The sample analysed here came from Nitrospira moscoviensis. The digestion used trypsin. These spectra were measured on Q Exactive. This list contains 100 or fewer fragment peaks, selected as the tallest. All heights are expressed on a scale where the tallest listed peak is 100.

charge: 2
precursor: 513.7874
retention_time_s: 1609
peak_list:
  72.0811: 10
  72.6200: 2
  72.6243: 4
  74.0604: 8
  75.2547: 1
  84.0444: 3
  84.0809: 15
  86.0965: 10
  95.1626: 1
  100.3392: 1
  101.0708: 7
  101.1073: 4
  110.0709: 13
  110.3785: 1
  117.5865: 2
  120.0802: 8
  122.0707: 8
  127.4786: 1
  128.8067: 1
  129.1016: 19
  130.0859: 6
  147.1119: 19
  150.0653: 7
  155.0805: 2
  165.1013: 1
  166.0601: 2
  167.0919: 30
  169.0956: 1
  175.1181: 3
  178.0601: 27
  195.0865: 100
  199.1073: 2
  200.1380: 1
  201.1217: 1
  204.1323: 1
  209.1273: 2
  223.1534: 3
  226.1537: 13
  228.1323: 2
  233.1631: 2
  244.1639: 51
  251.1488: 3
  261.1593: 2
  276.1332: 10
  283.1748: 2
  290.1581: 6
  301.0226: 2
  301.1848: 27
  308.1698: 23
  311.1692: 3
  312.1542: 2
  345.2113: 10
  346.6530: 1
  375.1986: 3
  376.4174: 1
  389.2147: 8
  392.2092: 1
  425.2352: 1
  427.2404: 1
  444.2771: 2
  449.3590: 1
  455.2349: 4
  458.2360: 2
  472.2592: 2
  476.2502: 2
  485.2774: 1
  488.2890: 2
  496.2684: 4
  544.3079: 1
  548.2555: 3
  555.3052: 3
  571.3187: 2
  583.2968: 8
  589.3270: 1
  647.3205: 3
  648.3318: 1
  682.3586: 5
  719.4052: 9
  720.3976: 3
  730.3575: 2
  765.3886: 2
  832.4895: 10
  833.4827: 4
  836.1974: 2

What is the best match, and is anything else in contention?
{"GHLFQVTPK": 0.99}

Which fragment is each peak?
- imm V, 72.08
- imm T, 74.06
- imm Q-NH3, 84.04
- imm K-NH3, 84.08
- imm L/I, 86.10
- imm Q, 101.07
- imm K, 101.11
- imm H, 110.07
- imm F, 120.08
- y1-H2O+, 129.10
- y1-NH3+, 130.09
- y1+, 147.11
- a2+, 167.09
- b2+, 195.09
- internal TP, 199.11
- internal QV-CO, 200.14
- internal VT, 201.12
- internal HL-CO, 223.15
- y2-H2O+, 226.15
- internal QV, 228.13
- internal LF-CO, 233.16
- y2+, 244.16
- internal HL, 251.15
- internal LF, 261.16
- internal FQ, 276.13
- b3-H2O+, 290.16
- b3+, 308.17
- y3+, 345.21
- internal FQV, 375.20
- internal LFQ, 389.21
- b7++, 392.21
- a4+, 427.24
- y4+, 444.28
- b4+, 455.23
- internal FQVT, 476.25
- y8++, 485.28
- y5-NH3+, 555.31
- b5+, 583.30
- b6+, 682.36
- y6+, 719.41
- y7+, 832.49